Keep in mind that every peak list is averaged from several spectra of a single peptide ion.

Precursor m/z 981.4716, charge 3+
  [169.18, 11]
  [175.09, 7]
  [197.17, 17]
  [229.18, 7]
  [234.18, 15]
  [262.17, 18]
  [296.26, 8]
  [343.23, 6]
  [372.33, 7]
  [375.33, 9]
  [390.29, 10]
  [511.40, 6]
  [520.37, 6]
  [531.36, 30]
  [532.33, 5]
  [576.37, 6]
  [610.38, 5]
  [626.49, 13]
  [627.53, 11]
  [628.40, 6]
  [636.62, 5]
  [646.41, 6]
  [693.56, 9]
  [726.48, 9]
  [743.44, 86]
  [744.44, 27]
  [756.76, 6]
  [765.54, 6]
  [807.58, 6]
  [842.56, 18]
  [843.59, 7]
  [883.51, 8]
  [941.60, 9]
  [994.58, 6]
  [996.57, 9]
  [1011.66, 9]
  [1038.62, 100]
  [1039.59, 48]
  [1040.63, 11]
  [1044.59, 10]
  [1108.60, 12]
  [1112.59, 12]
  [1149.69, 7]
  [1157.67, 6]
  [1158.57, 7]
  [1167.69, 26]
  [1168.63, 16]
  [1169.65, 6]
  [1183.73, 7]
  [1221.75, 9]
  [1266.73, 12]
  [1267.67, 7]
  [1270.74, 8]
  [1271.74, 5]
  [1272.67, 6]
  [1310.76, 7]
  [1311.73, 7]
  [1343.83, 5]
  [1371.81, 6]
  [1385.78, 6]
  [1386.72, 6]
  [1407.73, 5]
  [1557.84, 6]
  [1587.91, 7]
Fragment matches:
- y9, 1038.62
- y6, 743.44
- y9 M+1, 1039.59
- y4, 531.36
- y6 M+1, 744.44
- y10, 1167.69
- y7, 842.56
- b2, 262.17
- y10 M+1, 1168.63
- a2, 234.18
- y11, 1266.73
- b3, 390.29
- b8, 1044.59
- b11^2, 693.56
- y6-NH3, 726.48
- y8, 941.60
- y7 M+1, 843.59
- y1, 175.09
- y11 M+1, 1267.67
- b9, 1158.57
- b13^2, 765.54
- y5, 646.41
- b11, 1385.78
- y14, 1557.84
- b10, 1272.67
- b11 M+1, 1386.72
- y4 M+1, 532.33
Likeliest peptide: FNQPIFHC[Carbamidomethyl]NNISGFVEPVVPDNQNR (prob. 99%)
Modified residues: carbamidomethylation on C8
Formula: C130H192N38O39S
Matched intensity: 64%
Cleavages seen: 16 of 24
Order taken from the database: F1-N2, P4-C8, S12-G13, N22-N24

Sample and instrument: Biological source: Zea mays. Fragmentation mode: HCD. MS2 resolution: low (0.5 m/z tolerance).